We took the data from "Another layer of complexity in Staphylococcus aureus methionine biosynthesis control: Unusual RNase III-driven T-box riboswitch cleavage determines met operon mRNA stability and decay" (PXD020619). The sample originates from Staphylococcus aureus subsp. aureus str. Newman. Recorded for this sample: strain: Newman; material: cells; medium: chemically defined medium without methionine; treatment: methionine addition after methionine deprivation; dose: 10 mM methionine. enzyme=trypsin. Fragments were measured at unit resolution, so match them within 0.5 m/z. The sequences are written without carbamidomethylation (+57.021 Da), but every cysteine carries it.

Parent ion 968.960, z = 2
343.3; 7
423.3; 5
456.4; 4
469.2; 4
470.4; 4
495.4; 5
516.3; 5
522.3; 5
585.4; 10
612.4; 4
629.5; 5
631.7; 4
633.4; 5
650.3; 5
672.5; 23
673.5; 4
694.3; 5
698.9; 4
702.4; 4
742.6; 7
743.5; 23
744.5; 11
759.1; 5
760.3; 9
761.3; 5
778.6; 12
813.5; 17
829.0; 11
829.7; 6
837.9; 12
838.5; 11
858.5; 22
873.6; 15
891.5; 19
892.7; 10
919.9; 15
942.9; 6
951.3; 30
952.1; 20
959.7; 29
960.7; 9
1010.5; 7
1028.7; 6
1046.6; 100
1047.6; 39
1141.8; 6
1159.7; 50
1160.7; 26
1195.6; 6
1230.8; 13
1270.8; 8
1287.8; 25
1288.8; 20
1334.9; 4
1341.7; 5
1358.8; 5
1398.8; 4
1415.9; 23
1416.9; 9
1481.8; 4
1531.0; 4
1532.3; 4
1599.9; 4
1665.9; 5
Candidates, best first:
1. VYGSDGAQLSTDASELASR[+10.0083] - 99%
Chemical formula: C73[13C]6H127N19[15N]4O33 | Calculated monoisotopic mass: 1935.9049 Da | Backbone bonds with an ion: 16 of 18 | Source protein: Phosphoglucomutase (pgcA, Q99RE2) | Position in protein: 154-172 | Stretches of unproven order: G3-S4, S18-R19
Labelled peaks:
343.3; 7 y3+
423.3; 5 ?
456.4; 4 y4+
469.2; 4 ?
470.4; 4 ?
495.4; 5 ?
516.3; 5 ?
522.3; 5 b5+
585.4; 10 y5+
612.4; 4 ?
629.5; 5 ?
631.7; 4 ?
633.4; 5 ?
650.3; 5 b7+
672.5; 23 y6+
673.5; 4 y6+ M+1
694.3; 5 ?
698.9; 4 ?
702.4; 4 ?
742.6; 7 ?
743.5; 23 y7+
744.5; 11 y7+ M+1
759.1; 5 ?
760.3; 9 b8-H2O+
761.3; 5 ?
778.6; 12 b8+
813.5; 17 ?
829.0; 11 y17-H2O++
829.7; 6 ?
837.9; 12 y17++
838.5; 11 ?
858.5; 22 y8+
873.6; 15 b9-H2O+
891.5; 19 b9+
892.7; 10 b9+ M+1
919.9; 15 y18++
942.9; 6 ?
951.3; 30 ?
952.1; 20 ?
959.7; 29 y9+
960.7; 9 y9+ M+1
1010.5; 7 ?
1028.7; 6 y10-H2O+
1046.6; 100 y10+
1047.6; 39 y10+ M+1
1141.8; 6 y11-H2O+
1159.7; 50 y11+
1160.7; 26 y11+ M+1
1195.6; 6 ?
1230.8; 13 ?
1270.8; 8 y12-NH3+
1287.8; 25 y12+
1288.8; 20 y12+ M+1
1334.9; 4 ?
1341.7; 5 y13-NH3+
1358.8; 5 y13+
1398.8; 4 y14-NH3+
1415.9; 23 y14+
1416.9; 9 y14+ M+1
1481.8; 4 b15+
1531.0; 4 y15+
1532.3; 4 ?
1599.9; 4 y16-H2O+
1665.9; 5 b17+